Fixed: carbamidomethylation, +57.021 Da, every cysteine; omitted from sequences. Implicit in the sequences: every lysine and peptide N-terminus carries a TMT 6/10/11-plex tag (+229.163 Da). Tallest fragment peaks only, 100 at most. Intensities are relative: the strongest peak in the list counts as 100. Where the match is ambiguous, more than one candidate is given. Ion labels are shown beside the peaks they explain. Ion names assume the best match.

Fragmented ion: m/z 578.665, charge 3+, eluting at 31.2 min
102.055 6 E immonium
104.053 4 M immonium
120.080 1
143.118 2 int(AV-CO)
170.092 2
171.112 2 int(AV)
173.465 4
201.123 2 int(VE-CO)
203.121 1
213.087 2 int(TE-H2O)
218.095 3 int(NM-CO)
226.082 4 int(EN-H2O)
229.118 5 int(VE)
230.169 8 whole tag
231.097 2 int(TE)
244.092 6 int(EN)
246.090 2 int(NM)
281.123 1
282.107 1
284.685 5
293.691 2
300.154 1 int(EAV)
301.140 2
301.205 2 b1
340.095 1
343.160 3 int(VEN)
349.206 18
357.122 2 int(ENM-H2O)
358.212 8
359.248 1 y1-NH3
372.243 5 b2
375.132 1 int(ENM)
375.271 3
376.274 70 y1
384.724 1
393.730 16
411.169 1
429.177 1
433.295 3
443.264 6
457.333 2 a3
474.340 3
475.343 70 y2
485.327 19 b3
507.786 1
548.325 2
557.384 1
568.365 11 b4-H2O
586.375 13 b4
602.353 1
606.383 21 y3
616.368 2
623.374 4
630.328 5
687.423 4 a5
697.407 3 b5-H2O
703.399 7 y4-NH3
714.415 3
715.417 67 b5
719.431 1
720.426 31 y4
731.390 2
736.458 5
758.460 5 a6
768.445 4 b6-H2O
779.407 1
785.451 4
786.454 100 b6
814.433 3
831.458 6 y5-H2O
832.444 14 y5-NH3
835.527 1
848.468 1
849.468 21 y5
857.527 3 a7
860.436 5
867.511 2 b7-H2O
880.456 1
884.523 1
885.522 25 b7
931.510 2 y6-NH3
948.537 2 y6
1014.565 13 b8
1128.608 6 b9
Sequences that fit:
1. AAITEAVENMVK, 0.99
Monoisotopic mass: 1732.9799 Da; Source protein: Uroporphyrinogen decarboxylase (CTHT_0053660, G0SBI1); Position in protein: 316-327; Precursor neutral mass: 1732.973 Da

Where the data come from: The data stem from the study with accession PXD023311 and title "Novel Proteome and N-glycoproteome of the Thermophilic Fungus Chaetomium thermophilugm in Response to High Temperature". The sample analysed here came from Thermochaetoides thermophila. The proteins underwent trypsin digestion. Instrument = Q Exactive Plus; fragmentation = HCD.